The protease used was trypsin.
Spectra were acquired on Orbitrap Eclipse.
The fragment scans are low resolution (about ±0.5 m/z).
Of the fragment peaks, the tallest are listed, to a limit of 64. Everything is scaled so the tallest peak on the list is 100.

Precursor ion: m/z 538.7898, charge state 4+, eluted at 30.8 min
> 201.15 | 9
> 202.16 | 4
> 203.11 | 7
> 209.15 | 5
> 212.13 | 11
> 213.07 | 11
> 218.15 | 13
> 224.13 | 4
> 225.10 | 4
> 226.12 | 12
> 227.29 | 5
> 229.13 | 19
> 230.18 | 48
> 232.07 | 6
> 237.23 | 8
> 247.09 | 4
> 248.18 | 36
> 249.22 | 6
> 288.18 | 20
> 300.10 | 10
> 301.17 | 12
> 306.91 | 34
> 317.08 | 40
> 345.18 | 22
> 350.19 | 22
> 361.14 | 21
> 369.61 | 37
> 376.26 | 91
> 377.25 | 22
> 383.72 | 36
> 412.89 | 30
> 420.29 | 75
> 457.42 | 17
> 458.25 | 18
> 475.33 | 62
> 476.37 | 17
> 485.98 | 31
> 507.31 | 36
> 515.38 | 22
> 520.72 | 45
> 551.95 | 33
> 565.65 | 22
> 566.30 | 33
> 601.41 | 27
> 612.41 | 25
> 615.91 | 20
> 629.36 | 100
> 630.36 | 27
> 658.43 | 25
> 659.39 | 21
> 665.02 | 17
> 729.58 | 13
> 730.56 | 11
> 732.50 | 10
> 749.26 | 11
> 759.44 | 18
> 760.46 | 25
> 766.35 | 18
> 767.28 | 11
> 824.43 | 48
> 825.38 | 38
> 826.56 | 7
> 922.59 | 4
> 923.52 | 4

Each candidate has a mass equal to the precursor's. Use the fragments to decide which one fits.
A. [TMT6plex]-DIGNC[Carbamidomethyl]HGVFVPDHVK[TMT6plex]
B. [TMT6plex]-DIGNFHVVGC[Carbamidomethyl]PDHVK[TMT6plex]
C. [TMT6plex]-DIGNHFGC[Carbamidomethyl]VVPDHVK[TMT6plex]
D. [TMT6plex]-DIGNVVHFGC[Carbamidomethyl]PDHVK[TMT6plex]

The answer is C.

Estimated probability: 0.99
Assigned peaks: 306.91 is y3 2+ | 345.18 is b1 | 376.26 is y1 | 377.25 is y1 iso1 | 383.72 is b5 2+ | 412.89 is y5 2+ | 457.42 is b6 2+ or y2-H2O | 458.25 is b2 | 475.33 is y2 | 476.37 is y2 iso1 | 485.98 is b7 2+ | 515.38 is b3 | 565.65 is b8 2+ or y13 3+ | 612.41 is y3 | 629.36 is b4 | 630.36 is b4 iso1 | 665.02 is b10 2+ | 766.35 is b5 | 767.28 is b5 iso1 | 824.43 is y5 | 923.52 is y6